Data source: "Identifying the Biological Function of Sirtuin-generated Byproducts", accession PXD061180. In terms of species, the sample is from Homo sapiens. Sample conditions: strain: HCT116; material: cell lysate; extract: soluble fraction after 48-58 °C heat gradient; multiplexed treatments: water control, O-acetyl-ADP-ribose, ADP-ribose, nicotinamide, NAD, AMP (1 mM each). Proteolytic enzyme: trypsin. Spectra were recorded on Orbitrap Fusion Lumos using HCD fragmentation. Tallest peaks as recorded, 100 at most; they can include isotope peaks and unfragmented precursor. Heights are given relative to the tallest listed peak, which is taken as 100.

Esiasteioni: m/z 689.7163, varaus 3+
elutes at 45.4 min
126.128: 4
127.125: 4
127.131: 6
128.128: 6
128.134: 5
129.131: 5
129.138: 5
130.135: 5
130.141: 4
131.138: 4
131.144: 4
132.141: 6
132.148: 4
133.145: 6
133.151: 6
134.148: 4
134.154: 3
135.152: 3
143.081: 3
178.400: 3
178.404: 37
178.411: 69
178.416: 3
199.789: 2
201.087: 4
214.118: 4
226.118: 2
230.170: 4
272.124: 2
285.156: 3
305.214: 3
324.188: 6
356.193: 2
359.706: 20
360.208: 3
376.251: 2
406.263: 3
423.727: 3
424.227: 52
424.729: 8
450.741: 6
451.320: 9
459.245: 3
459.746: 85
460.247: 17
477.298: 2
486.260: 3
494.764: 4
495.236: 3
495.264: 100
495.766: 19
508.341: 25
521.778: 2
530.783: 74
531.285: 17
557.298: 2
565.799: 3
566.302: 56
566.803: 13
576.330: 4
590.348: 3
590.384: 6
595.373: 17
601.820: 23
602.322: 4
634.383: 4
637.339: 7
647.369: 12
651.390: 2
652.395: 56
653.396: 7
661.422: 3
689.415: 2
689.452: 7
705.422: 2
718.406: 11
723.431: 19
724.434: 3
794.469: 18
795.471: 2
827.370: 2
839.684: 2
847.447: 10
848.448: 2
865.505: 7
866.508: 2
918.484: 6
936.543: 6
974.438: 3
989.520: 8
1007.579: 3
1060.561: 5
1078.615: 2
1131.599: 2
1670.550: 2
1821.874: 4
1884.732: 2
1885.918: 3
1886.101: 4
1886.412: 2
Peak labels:
* 451.320 = y1 +K(+304.21)
* 508.341 = y2 +G
* 595.373 = y3 +S
* 652.395 = y4 +G
* 723.431 = y5 +A
* 794.469 = y6 +A
* 865.505 = y7 +A
* 936.543 = y8 +A
* 1007.579 = y9 +A
* 1078.615 = y10 +A
* 376.251 = b1 +(+304.21)-A
* 576.330 = b3 +AE
* 647.369 = b4 +A
* 718.406 = b5 +A
* 847.447 = b6 +E
* 918.484 = b7 +A
* 989.520 = b8 +A
* 1060.561 = b9 +A
* 1131.599 = b10 +A
* 634.383 = y4-H2O
* 705.422 = y5-H2O
* 214.118 = internal-AAA
* 272.124 = internal-AEA
* 285.156 = internal-AAAA
* 305.214 = cleaved tag
* 126.128 = reporter ion
* 127.125 = reporter ion
* 127.131 = reporter ion
* 128.128 = reporter ion
* 128.134 = reporter ion
* 129.131 = reporter ion
* 129.138 = reporter ion
* 130.135 = reporter ion
* 130.141 = reporter ion
* 131.138 = reporter ion
* 131.144 = reporter ion
* 132.141 = reporter ion
* 132.148 = reporter ion
* 133.145 = reporter ion
* 133.151 = reporter ion
* 134.148 = reporter ion
* 134.154 = reporter ion
* 135.152 = reporter ion
* 653.396 = y4 isotope
* 724.434 = y5 isotope
* 795.471 = y6 isotope
* 848.448 = b6 isotope
* 866.508 = y7 isotope
Top hit: (+304.21)-AAEAAEAAAAAAAAGSGK(+304.21)
Confidence in the match: 0.99
Competing matches: none in contention
PTMs: a TMTpro tag on the N-terminus and a TMTpro tag on K18
Elemental formula: C75[13C]14H149N21[15N]4O30
Calculated mass: 2066.1253 Da
Mass error: +0.8 ppm
Intensity explained: 32%
Bond coverage: 16 of 17
Protein's organism: Homo sapiens